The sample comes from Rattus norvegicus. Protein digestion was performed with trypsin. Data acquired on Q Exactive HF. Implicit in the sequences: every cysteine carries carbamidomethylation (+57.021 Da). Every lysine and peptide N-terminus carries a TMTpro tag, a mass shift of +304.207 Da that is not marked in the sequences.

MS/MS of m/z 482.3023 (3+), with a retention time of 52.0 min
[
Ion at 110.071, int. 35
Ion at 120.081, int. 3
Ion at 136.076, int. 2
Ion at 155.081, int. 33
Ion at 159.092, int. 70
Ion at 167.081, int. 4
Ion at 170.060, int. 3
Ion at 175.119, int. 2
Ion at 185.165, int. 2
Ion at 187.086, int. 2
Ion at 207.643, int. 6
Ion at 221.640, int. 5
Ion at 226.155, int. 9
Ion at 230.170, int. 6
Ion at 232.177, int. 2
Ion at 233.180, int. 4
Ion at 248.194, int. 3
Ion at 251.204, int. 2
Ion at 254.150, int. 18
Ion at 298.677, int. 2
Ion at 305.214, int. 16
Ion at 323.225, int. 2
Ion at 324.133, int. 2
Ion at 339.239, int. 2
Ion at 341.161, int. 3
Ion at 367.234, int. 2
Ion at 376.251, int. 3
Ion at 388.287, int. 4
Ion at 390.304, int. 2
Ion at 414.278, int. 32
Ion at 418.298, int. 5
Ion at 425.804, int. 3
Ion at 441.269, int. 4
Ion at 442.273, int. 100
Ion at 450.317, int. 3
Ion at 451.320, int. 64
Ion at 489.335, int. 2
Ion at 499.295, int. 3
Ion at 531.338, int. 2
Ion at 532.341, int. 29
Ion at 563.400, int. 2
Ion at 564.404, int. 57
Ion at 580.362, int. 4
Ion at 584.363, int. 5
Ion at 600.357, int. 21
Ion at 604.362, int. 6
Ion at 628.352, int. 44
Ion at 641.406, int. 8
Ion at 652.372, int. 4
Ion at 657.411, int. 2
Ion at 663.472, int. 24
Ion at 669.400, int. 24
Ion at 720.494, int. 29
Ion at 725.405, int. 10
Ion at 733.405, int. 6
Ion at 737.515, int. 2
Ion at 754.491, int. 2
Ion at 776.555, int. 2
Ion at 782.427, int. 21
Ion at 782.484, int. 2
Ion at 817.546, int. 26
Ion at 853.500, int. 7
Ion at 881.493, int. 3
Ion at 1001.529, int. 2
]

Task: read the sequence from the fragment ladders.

With a charge of 3+, the precursor at m/z 482.3023 amounts to 1443.885 Da as a neutral molecule.

From the C-terminus, the y series, with water plus one proton (19.018) as its origin:
y1 451.320: +432.302 = K(+304.21)
y2 564.404: +113.084 = L/I
y3 663.472: +99.068 = V
y4 720.494: +57.022 = G
y5 817.546: +97.052 = P
From the final y ion to the whole peptide (MH+): 627.35 = maybe H + W, after taking off the terminal +304.21; order not shown

b series | from N-terminus | start H+ (1.007):
b1 442.273: +441.266 = H with the terminal +304.21
b2 628.352: +186.079 = W
b3 725.405: +97.053 = P
b4 782.427: +57.022 = G
b5 881.493: +99.066 = V
From the last b ion to the whole peptide (MH+, less water): 545.39 = maybe K(+304.21) + L/I; order not shown

Result: HWPGVLK, 1443.885 Da (calculated). Telling L from I takes more than these masses.

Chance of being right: 99%
Peak assignments: 442.273 b1 | 159.092 imm. W | 451.320 y1 | 564.404 y2 | 628.352 b2 | 110.071 imm. H | 155.081 int. PG | 414.278 a1 | 720.494 y4 | 817.546 y5 | 663.472 y3 | 600.357 a2 | 782.427 b4 | 254.150 int. PGV | 305.214 cleaved tag | 725.405 b3 | 853.500 a5 | 221.640 b1^2 | 881.493 b5 | 341.161 int. WPG | 367.234 int. PGVL